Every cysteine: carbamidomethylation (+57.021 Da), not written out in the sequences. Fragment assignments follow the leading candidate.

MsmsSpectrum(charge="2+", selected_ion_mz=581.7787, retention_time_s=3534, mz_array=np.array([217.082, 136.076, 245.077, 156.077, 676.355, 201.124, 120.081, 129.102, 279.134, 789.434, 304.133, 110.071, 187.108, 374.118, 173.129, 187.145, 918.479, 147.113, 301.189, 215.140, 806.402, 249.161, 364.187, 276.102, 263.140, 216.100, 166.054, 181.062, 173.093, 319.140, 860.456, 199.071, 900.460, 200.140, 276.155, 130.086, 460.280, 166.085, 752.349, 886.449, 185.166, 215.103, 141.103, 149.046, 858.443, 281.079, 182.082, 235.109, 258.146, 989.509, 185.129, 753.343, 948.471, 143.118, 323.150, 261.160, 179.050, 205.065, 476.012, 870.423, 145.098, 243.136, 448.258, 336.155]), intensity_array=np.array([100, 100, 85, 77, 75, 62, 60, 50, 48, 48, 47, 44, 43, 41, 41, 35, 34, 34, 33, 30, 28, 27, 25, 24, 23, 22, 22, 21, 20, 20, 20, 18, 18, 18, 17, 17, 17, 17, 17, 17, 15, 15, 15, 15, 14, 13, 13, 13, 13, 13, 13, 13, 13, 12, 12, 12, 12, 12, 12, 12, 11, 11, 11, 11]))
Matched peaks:
m/z 147.113: y1
m/z 276.155: y2
m/z 460.280: y4
m/z 676.355: y6
m/z 789.434: y7
m/z 918.479: y8
m/z 245.077: b2
m/z 374.118: b3
m/z 129.102: y1-H2O
m/z 130.086: y1-NH3
m/z 258.146: y2-H2O
m/z 900.460: y8-H2O
m/z 217.082: a2
What it could be:
- DEELSEALEK [99%]
Modified residues: none
Backbone bonds with an ion: 6 of 9
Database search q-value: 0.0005
Source protein: Tumor susceptibility 101a (tsg101a, Q6IQ70)
Organism: Danio rerio
Precursor neutral mass: 1161.543 Da

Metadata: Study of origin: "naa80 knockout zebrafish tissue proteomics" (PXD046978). The sample was prepared from Danio rerio. Digestion of the proteins employed trypsin. Instrument and fragmentation method: Orbitrap Exploris 480, HCD.